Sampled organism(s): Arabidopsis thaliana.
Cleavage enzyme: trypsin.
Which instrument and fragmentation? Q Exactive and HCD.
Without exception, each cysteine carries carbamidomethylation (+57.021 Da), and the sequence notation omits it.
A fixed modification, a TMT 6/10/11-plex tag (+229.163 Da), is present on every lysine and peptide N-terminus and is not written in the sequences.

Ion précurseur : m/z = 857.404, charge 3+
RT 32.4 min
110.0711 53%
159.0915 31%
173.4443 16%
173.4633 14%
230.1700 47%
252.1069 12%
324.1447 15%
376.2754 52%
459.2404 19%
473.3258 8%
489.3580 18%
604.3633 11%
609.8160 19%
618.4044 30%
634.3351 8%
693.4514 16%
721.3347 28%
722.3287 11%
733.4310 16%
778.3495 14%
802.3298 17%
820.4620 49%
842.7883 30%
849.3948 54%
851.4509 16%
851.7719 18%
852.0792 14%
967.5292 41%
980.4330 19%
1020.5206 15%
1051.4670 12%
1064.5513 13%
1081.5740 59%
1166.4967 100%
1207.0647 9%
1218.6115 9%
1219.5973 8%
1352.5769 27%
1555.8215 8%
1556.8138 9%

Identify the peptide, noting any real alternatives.
NDFDGAMADWHNFSDEIK [99%]

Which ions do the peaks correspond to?
376.2754	y1
489.3580	y2
618.4044	y3
733.4310	y4
820.4620	y5
967.5292	y6
1081.5740	y7
609.8160	y8^2
459.2404	b2
721.3347	b4
778.3495	b5
849.3948	b6
980.4330	b7
1051.4670	b8
1166.4967	b9
1352.5769	b10
1064.5513	y7-NH3
252.1069	int HN
324.1447	int WH
110.0711	Imm-H
159.0915	Imm-W
230.1700	cleaved tag

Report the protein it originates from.
Protein arginine N-methyltransferase PRMT10 (PRMT10, Q9MAT5), residues 194 to 211 (other genes whose proteins hold it: 1).

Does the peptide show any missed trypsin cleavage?
There are none.

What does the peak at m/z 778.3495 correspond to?
m/z: 778.3495 | Ion: b5 | Description: the first 5 residues (NDFDG), charge 1+

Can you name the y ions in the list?
y1, y2, y3, y4, y5, y6, y7 and y8.